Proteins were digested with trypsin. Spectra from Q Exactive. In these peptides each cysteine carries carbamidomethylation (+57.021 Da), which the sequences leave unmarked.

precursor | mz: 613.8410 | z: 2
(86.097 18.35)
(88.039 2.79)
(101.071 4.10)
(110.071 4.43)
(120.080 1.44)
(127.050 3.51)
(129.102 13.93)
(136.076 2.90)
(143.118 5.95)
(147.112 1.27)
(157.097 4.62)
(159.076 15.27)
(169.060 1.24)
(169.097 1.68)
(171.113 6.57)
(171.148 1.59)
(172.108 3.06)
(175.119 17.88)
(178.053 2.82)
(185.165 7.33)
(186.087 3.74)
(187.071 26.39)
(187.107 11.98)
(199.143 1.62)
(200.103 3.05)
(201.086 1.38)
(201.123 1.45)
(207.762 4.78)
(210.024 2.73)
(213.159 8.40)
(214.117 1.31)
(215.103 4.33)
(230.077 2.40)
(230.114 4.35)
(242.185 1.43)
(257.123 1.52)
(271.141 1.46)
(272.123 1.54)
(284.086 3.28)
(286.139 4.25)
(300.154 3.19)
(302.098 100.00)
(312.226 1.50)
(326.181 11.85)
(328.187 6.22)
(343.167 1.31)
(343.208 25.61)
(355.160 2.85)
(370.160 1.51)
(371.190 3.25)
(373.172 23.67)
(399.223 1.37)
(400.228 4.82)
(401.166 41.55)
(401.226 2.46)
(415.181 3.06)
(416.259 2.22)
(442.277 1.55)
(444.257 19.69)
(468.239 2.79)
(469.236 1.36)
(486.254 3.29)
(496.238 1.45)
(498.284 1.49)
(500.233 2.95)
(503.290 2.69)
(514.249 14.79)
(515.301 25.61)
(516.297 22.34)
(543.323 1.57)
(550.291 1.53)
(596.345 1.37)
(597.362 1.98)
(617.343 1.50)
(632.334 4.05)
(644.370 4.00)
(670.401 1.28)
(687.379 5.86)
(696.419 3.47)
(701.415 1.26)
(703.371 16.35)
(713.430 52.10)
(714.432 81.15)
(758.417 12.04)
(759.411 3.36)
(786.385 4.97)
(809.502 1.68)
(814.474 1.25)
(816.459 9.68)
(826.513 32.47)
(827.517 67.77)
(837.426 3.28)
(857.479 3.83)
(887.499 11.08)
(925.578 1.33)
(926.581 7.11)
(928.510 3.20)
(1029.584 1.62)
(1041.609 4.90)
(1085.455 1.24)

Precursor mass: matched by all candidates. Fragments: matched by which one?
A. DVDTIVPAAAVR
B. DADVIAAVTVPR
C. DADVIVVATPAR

C; DADVIVVATPAR. How many b and y ions match? 3 for A, 8 for B and 10 for C.

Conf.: 99%
What each peak is:
  175.12 y1
  343.21 y3
  444.26 y4
  713.43 y7
  826.51 y8
  925.58 y9
  187.07 b2
  302.10 b3
  401.17 b4
  514.25 b5
  326.18 y3-NH3
  596.35 y6-H2O
  169.06 b2-H2O
  284.09 b3-H2O
  496.24 b5-H2O
  88.04 a1
  159.08 a2
  373.17 a4
  486.25 a5
  143.12 int VA-CO
  169.10 int PA
  171.11 int VA
  171.15 int VV-CO
  185.17 int VI-CO
  187.11 int DV-CO
  199.14 int VV
  213.16 int VI
  215.10 int DV
  286.14 int ADV
  312.23 int VIV
  328.19 int DVI
  399.22 int ADVI
  86.10 immonium L/I
Likely also present: GVGQAIAESGLAR (2+, m/z 614.84): b2 157.10, b3 214.12, y4 416.26, y5 503.29, y6 632.33, y7 703.37, y8 816.46, y9 887.50